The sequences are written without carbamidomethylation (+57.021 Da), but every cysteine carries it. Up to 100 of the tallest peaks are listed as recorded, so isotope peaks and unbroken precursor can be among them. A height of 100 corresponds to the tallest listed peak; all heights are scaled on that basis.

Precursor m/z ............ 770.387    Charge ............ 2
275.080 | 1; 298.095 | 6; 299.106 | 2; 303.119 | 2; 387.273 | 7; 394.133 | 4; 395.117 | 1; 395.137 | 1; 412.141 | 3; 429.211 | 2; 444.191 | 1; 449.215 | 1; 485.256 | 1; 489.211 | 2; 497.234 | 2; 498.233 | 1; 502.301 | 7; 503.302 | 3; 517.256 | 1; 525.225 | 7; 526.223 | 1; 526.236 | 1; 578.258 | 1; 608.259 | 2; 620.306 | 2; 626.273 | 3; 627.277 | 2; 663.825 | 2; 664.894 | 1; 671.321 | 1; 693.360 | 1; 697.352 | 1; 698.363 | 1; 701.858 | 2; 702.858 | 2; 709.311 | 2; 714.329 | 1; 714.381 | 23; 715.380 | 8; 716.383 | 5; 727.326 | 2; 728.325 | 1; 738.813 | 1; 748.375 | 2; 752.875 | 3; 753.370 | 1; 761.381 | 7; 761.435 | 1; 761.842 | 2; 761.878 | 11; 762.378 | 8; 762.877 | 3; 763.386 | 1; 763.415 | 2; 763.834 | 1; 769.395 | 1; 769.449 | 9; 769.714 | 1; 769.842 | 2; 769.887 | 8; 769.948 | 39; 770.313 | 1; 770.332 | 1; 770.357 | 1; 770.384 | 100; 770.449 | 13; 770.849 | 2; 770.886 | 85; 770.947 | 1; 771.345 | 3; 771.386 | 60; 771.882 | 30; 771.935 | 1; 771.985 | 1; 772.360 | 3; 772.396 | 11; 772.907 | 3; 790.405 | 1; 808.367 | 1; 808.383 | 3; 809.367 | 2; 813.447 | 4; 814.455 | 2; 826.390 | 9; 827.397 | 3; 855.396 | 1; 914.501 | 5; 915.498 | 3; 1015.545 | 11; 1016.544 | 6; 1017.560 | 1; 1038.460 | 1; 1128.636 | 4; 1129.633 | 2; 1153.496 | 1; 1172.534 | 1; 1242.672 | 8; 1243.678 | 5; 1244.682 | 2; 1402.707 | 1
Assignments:
770.384 parent^2
770.886 parent^2 isotope
771.386 parent^2 2nd isotope
771.882 parent^2 3rd isotope
714.381 y6
1015.545 y9
761.878 parent-NH3^2
826.390 b7
762.378 parent-NH3^2 isotope
715.380 y6 isotope
1242.672 y11
387.273 y3
525.225 b4
502.301 y4
761.381 parent-H2O^2
1016.544 y9 isotope
298.095 b2
716.383 y6 2nd isotope
914.501 y8
1243.678 y11 isotope
1128.636 y10
394.133 b3-H2O
813.447 y7
626.273 b5
762.877 parent-NH3^2 2nd isotope
808.383 b7-H2O
915.498 y8 isotope
412.141 b3
827.397 b7 isotope
503.302 y4 isotope
497.234 a4
809.367 b7-NH3
1129.633 y10 isotope
727.326 b6
709.311 b6-H2O
608.259 b5-H2O
489.211 internal CNLT
814.455 y7 isotope
627.277 b5 isotope
1244.682 y11 2nd isotope
701.858 y12^2
697.352 y6-NH3
526.223 b4 isotope
1038.460 b9
1402.707 y12
1153.496 b10
728.325 b6 isotope
498.233 a4 isotope
395.137 b3-H2O isotope
275.080 internal CN
395.117 b3-NH3
Putative peptide: HCNLTTVPDDVLR
Estimated confidence: 0.99
Could also be: nothing close
Modified residues: only the fixed ones
Matched intensity: 76%
Observed mass: 1538.759 Da
Stretches of unproven order: P8-D9, V11-R13

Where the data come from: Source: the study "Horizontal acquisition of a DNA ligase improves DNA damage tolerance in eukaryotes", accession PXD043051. This one is from Adineta vaga. Enzymatic digestion was performed using trypsin. The mass spectrometer was timsTOF Pro.